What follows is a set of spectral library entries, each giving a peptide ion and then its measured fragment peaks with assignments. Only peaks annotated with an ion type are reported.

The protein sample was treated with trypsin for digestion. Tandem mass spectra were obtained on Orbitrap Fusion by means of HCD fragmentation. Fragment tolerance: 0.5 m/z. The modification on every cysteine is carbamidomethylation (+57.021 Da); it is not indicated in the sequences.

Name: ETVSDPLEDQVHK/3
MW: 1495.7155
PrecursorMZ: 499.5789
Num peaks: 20
129.14 9 y1-18
147.08 7 y1
203.06 8 a2
213.12 11 b2-18
266.14 7 y2-18
284.17 10 y2
483.42 100 y8(2+)
511.27 4 y4
540.88 18 y9(2+)
584.39 22 y10(2+)
626.35 12 y5
627.36 4 y5 isotope
633.98 6 y11(2+)
737.33 6 y6-18
755.33 20 y6
756.36 9 y6 isotope
868.41 8 y7
869.43 4 y7 isotope
965.52 14 y8
966.41 7 y8 isotope
Certainty: 99%

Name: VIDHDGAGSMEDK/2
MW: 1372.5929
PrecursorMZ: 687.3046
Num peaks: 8
262.12 37 y2
523.55 37 y10(2+)
581.23 100 y11(2+)
609.36 33 y5
666.30 32 y6
678.45 54 prec-18(2+)
794.49 33 y8
1161.40 39 y11
Certainty: 99%